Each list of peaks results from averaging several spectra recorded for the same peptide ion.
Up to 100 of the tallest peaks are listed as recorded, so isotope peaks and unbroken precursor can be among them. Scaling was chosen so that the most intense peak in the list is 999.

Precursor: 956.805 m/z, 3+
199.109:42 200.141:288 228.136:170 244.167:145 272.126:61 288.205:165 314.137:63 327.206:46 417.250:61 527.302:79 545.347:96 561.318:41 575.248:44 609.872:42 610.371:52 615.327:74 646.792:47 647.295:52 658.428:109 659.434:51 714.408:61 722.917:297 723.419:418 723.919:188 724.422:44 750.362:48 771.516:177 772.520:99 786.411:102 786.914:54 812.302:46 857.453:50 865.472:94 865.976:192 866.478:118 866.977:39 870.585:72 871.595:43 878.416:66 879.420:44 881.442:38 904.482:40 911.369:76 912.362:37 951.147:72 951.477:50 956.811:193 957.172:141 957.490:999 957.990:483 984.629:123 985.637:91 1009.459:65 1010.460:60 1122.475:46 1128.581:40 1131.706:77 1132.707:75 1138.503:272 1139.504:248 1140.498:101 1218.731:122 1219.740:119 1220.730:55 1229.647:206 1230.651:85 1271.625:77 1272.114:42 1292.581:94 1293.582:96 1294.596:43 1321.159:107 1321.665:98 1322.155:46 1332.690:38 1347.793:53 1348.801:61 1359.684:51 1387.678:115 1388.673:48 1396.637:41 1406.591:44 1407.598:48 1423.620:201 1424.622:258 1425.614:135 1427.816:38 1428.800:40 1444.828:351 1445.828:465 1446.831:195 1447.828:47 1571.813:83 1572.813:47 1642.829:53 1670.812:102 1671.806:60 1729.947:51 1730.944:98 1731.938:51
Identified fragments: y2 288.21, y3 417.25, y4 545.35, y5 658.43, y6 771.52, y7 870.59, y10++ 610.37, y12 1445.83, y12++ 723.42, y15 1730.94, y15++ 865.98, y19++ 1128.58, y22++ 1271.63, y23++ 1321.16, b2 228.14, b3 327.21, b7 750.36, b8 878.42, b9 1009.46, b10 1138.50, b12 1292.58, b12++ 646.79, b13 1423.62, y12-H2O 1427.82, y12-NH3 1428.80, y12-H2O++ 714.41, y15-NH3++ 857.45, b13-NH3 1406.59, a2 200.14, p-NH3+++ 951.15, p+++ 956.81, internal-VDG 272.13, internal-PES 314.14, b12++ isotope 647.30, y5 isotope 659.43, y12++ isotope 723.92, y12++ 2nd isotope 724.42, y6 isotope 772.52, y15++ isotope 866.48, y15++ 2nd isotope 866.98, y7 isotope 871.60, b8 isotope 879.42, p-NH3+++ isotope 951.48, b9 isotope 1010.46, b10 isotope 1139.50, b10 2nd isotope 1140.50, y22++ isotope 1272.11, b12 isotope 1293.58, b12 2nd isotope 1294.60, y23++ isotope 1321.67, y23++ 2nd isotope 1322.16, b13-NH3 isotope 1407.60, b13 isotope 1424.62, b13 2nd isotope 1425.61, y12 isotope 1446.83, y12 2nd isotope 1447.83, y15 isotope 1731.94
Possible peptides:
#1 NIVDGNHQMEPGMPESFN(+0.98)VLLKEIR 0.90
#2 NIVDGN(+0.98)HQMEPGMPESFNVLLKEIR 0.05
The doubt is over which residue is modified.
PTMs: deamidation on N18
Formula: C124H198N34O40S2
Monoisotopic mass: 2867.3946 Da
Cleavages seen: 16 of 24
Protein: DNA-directed RNA polymerase subunit beta (rpoB, P0A8V2)
Position in protein: 1307-1331

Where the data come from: Source species: Escherichia coli. Fragmentation was carried out by HCD.